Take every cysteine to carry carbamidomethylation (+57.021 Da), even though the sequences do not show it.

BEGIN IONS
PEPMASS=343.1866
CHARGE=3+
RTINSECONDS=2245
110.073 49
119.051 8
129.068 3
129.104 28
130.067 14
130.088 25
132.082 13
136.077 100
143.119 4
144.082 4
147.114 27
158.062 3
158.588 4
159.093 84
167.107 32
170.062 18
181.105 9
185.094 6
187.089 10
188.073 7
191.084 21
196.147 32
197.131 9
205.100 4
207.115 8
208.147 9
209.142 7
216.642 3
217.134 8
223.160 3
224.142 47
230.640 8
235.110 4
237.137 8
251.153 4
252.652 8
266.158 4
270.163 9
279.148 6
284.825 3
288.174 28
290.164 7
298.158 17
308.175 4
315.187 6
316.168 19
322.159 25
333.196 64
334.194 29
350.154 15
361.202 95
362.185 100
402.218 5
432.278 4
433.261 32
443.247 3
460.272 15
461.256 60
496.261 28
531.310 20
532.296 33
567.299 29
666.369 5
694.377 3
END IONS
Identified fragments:
147.114,y_1 +K
333.196,y_2 +W
496.261,y_3 +Y
567.299,y_4 +A
666.369,y_5 +V
402.218,y_6(2+) +H
362.185,b_3 +[-17.0265]-QIH
461.256,b_4 +V
532.296,b_5 +A
129.104,y_1-H2O
130.088,y_1-NH3
315.187,y_2-H2O
316.168,y_2-NH3
158.588,y_2-NH3(2+)
207.115,b_2-H2O
443.247,b_4-H2O
197.131,a_2
334.194,a_3
433.261,a_4
209.142,int HV-CO
223.160,int IH-CO
235.110,int AY
237.137,int HV
251.153,int IH
308.175,int HVA
322.159,int YW-CO
350.154,int YW
110.073,H immonium
136.077,Y immonium
159.093,W immonium
Candidate: [-17.0265]-QIHVAYWK (confidence 99%)
Modified residues: cyclisation to pyroglutamate on the N-terminus
Chemical formula: C51H70N12O11
Calculated mass: 1026.5287 Da
Error: +9.0 ppm
Intensity explained: 63%
Bond coverage: 6 of 7
Protein: Protein inturned (INTU, Q9ULD6)
Location: 373-380
Stretches of unproven order: Q1-I2

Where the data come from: The sample originates from Homo sapiens. Digestion enzyme: trypsin. Fragmentation was carried out by HCD.